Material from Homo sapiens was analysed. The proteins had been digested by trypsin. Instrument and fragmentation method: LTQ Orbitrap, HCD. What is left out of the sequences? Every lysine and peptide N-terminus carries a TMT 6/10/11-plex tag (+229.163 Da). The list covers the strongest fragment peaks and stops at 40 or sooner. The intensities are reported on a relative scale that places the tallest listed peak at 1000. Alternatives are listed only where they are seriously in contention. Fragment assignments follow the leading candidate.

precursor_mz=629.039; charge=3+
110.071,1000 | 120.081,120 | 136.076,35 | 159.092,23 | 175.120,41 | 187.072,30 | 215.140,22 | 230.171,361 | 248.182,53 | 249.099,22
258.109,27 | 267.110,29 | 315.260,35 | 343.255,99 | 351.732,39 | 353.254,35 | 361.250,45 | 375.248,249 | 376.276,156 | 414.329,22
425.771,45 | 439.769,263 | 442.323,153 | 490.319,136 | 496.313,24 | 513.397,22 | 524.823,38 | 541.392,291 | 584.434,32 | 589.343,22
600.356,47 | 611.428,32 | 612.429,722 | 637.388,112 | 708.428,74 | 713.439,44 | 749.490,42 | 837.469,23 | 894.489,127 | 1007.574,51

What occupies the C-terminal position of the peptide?
The residue is lysine (K).

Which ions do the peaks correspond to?
y1 +K = 376.276 | y2 +N = 490.319 | y3 +F = 637.388 | y4 +A = 708.428 | y5 +E = 837.469 | y6 +G = 894.489 | y7 +L = 1007.574 | b1 +L = 343.255 | b2 +V = 442.323 | b3 +V = 541.392 | b4 +A = 612.429 | b5 +H = 749.490 | b5^2 = 375.248 | b6^2 +E = 439.769 | b7^2 +L = 496.313 | b8^2 +G = 524.823 | b9^2 +E = 589.343 | a1 = 315.260 | a2 = 414.329 | a3 = 513.397 | a4 = 584.434 | internal GE = 187.072 | internal HE-H2O = 249.099 | internal GEA = 258.109 | internal HE = 267.110 | imm(H) = 110.071 | imm(F) = 120.081 | tag ion = 230.171

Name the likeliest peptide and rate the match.
LVVAHELGEAFNK
Confidence: 99%

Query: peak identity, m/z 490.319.
m/z 490.319: y2, the last 2 residues (NK), charge 1+.